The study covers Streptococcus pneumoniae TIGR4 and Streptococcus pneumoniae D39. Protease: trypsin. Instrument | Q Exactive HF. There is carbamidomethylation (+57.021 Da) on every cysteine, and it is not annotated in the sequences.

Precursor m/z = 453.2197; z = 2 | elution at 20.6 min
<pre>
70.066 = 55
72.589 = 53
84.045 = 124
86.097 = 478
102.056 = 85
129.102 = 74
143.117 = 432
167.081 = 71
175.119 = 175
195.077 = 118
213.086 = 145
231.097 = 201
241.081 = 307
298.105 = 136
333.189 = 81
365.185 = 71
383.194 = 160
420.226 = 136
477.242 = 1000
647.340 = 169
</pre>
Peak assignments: 175.119 y1 +R, 333.189 y3 +GT, 420.226 y4 +S, 477.242 y5 +G, 647.340 y7 +GI, 241.081 b2-H2O, 298.105 b3-H2O, 102.056 a1, 231.097 a2, 84.045 immonium E-H2O, 86.097 immonium L/I
Top hit: EEGIGSGTR
Estimated confidence: almost certain, 99%
Modifications: none
Error: -0.2 ppm
Bond coverage: 5 of 8
From protein: Alanine--tRNA ligase (alaS, Q04JW5)
Position in protein: 688-696
Organism: Streptococcus pneumoniae
Precursor neutral mass: 904.425 Da